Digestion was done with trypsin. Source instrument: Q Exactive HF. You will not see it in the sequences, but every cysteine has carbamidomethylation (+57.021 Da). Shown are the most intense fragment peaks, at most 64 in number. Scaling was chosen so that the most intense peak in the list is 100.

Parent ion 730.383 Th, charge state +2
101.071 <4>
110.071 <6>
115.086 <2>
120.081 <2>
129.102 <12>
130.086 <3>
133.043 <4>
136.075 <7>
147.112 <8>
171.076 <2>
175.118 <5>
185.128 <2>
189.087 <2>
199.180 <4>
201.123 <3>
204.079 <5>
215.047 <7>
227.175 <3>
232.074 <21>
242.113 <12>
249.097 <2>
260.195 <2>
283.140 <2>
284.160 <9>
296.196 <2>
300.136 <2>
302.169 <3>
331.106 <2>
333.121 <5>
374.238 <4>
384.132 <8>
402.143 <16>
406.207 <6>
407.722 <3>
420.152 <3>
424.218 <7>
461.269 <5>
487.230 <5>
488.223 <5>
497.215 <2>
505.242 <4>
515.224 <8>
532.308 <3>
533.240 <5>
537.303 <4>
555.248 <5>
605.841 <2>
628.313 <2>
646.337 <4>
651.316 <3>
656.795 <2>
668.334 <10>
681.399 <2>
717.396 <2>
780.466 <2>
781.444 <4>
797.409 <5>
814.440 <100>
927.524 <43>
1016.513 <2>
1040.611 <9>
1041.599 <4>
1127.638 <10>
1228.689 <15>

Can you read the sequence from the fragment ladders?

The precursor, m/z 730.383 with charge state 2+, has neutral mass 1458.751 Da.

y ladder, read from the C-terminal end, beginning with water plus a proton (19.018):
y1 147.112: +128.094 = K
y2 260.195: +113.083 = L/I
y3 374.238: +114.043 = N
y4 461.269: +87.031 = S
y5 532.308: +71.039 = A
y7 717.396: +185.088 = a gap that fits A + N, or G + Q (order open)
y8 814.440: +97.044 = P
y9 927.524: +113.084 = L/I
y10 1040.611: +113.087 = L/I
y11 1127.638: +87.027 = S
y12 1228.689: +101.051 = T
Beyond the last y ion, up to the whole peptide (MH+): 231.07 = a gap that fits A + C(+57.02) (order open)

b series, read from the N-terminus, starting from a proton (1.007):
b2 232.074: +231.067 = a gap that fits A + C(+57.02) (order open)
b3 333.121: +101.047 = T
b4 420.152: +87.031 = S
b5 533.240: +113.088 = L/I

Partial sequence: [gap 231.067]TSLLP[gap 185.088]ASNLK. Each L may be isoleucine.

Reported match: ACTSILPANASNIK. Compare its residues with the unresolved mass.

The gap of 231.067 is AC[Carbamidomethyl], calculated 231.068.
The gap of 185.088 is AN, calculated 185.080.
The whole peptide comes to 1458.750 Da, against 1458.751 measured.

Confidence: 0.99
Fragment assignments:
y1 +K	147.112
y2 +I	260.195
y3 +N	374.238
y4 +S	461.269
y5 +A	532.308
y7 +AN	717.396
y8 +P	814.440
y8(2+)	407.722
y9 +L	927.524
y10 +I	1040.611
y11 +S	1127.638
y12 +T	1228.689
b2 +AC	232.074
b3 +T	333.121
b4 +S	420.152
b5 +I	533.240
y1-H2O	129.102
y1-NH3	130.086
y8-NH3	797.409
y12-H2O(2+)	605.841
b4-H2O	402.143
b5-H2O	515.224
b6-H2O	628.313
a2	204.079
a5	505.242
int TS-H2O	171.076
int TS	189.087
int IL-CO	199.180
int SI	201.123
int IL	227.175
int PAN	283.140
int TSI-H2O	284.160
int TSI	302.169
int PANASN	555.248
Imm-C(cam)	133.043